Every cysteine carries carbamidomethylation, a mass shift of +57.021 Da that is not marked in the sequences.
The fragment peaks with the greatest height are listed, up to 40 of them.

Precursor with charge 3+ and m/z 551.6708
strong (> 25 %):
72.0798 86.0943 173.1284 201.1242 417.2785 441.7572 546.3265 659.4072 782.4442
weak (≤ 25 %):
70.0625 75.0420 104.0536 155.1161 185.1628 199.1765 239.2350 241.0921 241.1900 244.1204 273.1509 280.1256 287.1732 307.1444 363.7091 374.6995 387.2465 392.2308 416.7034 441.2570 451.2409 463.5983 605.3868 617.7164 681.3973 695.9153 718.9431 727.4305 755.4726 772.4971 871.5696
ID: TVSGVAGPLVILEKVK(carb), outside chance or TVSGVAGPLVILEK(carb)VK, outside chance
Too few site-determining ions to place the modification firmly.
Precursor neutral mass: 1651.991 Da
Peaks accounted for for the first candidate: y3 at 417.28; y4 at 546.33; y5 at 659.41; y6 at 772.50; y7 at 871.57; y11++ at 605.39; b2 at 201.12; b9 at 782.44; y6-NH3 at 755.47; a2 at 173.13; Imm-V at 72.08; Imm-L/I at 86.09

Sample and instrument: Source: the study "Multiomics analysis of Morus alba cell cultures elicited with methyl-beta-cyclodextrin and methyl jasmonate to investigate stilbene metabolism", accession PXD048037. The sample is from Morus alba. The sample: material: suspension culture cells; extract: total protein, phenol extraction, tryptic digest. Proteins were subjected to digestion with trypsin. Fragmentation by CID; spectra measured on 6550 iFunnel Q-TOF LC/MS.